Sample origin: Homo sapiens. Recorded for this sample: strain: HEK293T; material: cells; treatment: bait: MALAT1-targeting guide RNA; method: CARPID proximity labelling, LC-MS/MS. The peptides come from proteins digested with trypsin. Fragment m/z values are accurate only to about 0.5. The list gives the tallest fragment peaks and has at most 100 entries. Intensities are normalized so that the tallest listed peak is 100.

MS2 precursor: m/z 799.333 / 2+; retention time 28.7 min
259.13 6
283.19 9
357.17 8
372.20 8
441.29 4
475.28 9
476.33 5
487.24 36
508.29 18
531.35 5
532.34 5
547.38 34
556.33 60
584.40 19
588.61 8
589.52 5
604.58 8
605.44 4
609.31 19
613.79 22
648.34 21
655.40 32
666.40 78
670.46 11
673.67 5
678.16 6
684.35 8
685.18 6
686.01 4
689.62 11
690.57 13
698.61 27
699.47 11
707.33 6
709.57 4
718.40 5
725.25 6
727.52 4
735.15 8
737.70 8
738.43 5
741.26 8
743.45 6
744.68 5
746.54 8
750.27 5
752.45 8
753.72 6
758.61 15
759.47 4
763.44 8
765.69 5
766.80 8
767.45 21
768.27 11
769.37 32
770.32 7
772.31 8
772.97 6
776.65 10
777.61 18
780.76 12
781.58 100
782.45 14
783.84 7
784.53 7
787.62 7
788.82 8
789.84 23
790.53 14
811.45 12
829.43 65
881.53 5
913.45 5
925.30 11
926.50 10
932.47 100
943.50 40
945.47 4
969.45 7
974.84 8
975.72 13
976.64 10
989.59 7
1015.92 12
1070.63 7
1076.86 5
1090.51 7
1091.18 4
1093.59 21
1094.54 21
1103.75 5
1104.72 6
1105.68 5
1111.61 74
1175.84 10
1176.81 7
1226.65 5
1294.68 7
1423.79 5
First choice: [-17.0265]-QM[+15.9949]LDPANYGTGM[+15.9949]ER
Conf.: high
Alternatives: -
Modifications: cyclisation to pyroglutamate on the N-terminus, oxidation on M2 and oxidation on M12
Explained intensity: 54%
Bonds covered: 10 of 13
Taxon: Homo sapiens
Neutral mass: 1596.651 Da
What each peak is:
932.47 b8+
666.40 y6+
1111.61 y10+
829.43 y7+
556.33 y10++ or a5+
943.50 y8+
487.24 b4+
547.38 y10-H2O++
655.40 b6+
769.37 b7+
613.79 y11++
648.34 y6-H2O+
1094.54 y10-NH3+
1093.59 y10-H2O+
609.31 y5+
584.40 b5+
508.29 y4+
790.53 parent-H2O++
811.45 y7-H2O+
670.46 y12++
752.45 b7-NH3+
372.20 b3+
989.59 b9+
1294.68 b12+
1090.51 b10+
770.32 b7+ M+1
259.13 b2+
1226.65 y11+